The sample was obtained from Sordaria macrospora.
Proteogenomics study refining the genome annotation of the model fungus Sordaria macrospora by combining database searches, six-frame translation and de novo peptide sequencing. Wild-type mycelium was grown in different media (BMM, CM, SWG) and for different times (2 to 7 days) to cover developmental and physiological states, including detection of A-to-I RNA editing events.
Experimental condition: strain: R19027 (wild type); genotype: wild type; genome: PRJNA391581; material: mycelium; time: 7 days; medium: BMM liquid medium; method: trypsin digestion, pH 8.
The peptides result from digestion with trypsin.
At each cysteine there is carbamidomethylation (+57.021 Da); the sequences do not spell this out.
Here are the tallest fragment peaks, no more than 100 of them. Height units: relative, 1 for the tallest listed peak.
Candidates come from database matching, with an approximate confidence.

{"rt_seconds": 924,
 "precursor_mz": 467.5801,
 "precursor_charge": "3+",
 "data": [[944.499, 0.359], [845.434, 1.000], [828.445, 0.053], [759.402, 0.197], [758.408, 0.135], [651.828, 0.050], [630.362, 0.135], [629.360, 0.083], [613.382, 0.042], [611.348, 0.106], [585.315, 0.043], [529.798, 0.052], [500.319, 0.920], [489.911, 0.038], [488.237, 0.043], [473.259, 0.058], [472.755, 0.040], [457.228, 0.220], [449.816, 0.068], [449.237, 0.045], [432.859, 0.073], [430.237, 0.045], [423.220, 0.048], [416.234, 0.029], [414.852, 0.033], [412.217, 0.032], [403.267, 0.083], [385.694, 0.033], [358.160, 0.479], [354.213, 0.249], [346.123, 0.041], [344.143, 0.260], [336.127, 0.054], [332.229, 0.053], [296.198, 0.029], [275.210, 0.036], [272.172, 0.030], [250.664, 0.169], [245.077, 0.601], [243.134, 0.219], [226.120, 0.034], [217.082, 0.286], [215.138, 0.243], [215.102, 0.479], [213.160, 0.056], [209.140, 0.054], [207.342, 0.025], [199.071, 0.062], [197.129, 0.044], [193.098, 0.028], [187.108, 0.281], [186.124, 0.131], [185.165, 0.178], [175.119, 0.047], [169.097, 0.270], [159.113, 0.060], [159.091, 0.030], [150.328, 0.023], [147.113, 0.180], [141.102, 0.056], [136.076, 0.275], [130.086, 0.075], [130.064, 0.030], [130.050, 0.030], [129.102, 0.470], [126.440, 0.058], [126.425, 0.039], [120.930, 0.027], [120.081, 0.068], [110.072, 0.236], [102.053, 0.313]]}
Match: VDELVSEEPAGKK, probability 99%
Mods: none
Formula: C60H101N15O23
Precursor error: -0.7 ppm
Matched intensity: 75%
Cleavages seen: 11 of 12
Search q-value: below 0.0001
Peak identities:
129.10	y1-H2O
130.09	y1-NH3
141.10	PA-CO internal
147.11	y1
169.10	PA internal
185.17	LV-CO internal
186.12	GK internal
187.11	a2
199.07	SE-H2O internal
213.16	LV internal
215.10	b2
215.14	EL-CO internal
217.08	SE internal
226.12	PAG internal
243.13	EL internal
245.08	DE internal
250.66	y5++
275.21	y2
332.23	y3
344.14	b3
346.12	SEE internal
354.21	PAGK internal
358.16	DEL internal
403.27	y4
423.22	y8++
457.23	b4
472.76	y9++
500.32	y5
611.35	y6-H2O
629.36	y6
758.41	y7
845.43	y8
944.50	y9